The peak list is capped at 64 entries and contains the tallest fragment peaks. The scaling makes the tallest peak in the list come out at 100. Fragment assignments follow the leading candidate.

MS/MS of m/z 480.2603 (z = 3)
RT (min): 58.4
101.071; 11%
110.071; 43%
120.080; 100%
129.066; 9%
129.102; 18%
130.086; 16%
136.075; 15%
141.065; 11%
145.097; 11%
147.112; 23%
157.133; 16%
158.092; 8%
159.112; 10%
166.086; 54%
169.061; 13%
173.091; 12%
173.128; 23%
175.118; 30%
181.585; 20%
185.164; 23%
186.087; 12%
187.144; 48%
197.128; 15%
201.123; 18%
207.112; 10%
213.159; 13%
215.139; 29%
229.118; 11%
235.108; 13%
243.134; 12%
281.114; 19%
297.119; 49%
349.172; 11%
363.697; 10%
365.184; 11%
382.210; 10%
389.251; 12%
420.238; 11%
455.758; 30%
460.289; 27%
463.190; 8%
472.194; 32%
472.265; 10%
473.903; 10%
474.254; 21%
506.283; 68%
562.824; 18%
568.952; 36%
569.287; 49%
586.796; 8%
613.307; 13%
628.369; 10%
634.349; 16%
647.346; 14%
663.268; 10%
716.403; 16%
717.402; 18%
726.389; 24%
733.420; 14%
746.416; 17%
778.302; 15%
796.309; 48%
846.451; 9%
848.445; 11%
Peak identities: 147.112 y1, 613.307 y7, 726.389 y8, 363.697 y8++, 420.238 y9++, 455.758 y10++, 506.283 y11++, 562.824 y12++, 129.102 y1-H2O, 130.086 y1-NH3, 169.061 b2-H2O, 297.119 b3-H2O, 474.254 precursor-H2O+++, 186.087 GAG internal, 101.071 imm. Q, 110.071 imm. H
Peptide: EGQITAILGHSGAGK
ID confidence: medium, 80%
Next best: EGQITALLGHSGAGK - very low, 15%
The I/L forms fit the peaks equally well.

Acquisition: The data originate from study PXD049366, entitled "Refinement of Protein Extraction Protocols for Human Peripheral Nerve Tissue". Derived from Homo sapiens. Conditions of this sample: material: sural nerve tissue, fresh frozen; extract: RIPA buffer then 8 M urea, Bullet Blender; dose: 10000 µg tissue. Protease for the digest: trypsin. Spectra were acquired by HCD fragmentation; the instrument was Orbitrap Eclipse.